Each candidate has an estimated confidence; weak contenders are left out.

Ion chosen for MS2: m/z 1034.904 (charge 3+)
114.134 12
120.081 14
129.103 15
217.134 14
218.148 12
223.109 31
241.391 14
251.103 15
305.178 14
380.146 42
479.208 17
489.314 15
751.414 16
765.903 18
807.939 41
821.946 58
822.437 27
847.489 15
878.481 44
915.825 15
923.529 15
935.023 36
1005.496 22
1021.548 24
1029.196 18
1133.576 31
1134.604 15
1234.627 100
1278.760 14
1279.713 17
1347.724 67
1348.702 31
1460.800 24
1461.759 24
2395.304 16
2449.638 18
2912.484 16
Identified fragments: y13 1234.627 | y14 1347.724 | b14++ 821.946 | b15++ 878.481 | b3 380.146 | b16++ 935.023 | b9 1133.576 | a2 223.109 | y15 1460.800 | b8 1005.496 | b4 479.208 | y9 847.489 | y1-H2O 129.103 | b2 251.103 | y3 305.178 | y2 218.148
Best match: SYEVLQREKPDALLILGDTNSALSAISAK
Estimated probability: 90%
Modifications: none
Formula: C136H228N36O46
Cleavages seen: 11 of 28
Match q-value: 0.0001
From protein: UDP-N-acetylglucosamine 2-epimerase (DEACI_2087, A0A8S0X1H9)
Location: 80-108
Protein's organism: Acididesulfobacillus acetoxydans
Precursor neutral mass: 3101.690 Da
Order not fixed by the main ion series: S1-Y2, L5-E8, P10-L14, G17-N20, S21-I26, A28-K29

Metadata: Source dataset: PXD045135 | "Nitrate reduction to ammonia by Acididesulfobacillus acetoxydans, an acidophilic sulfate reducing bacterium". Organism: Acididesulfobacillus acetoxydans. The sample: strain: DSM 29876; material: cells; medium: anoxic basal medium with glycerol and yeast extract; time: mid-exponential phase; treatment: sulfate as electron acceptor (20 mM sulfate). Protein digestion was performed with trypsin. Precursors were fragmented using HCD; instrument: Orbitrap Exploris 480.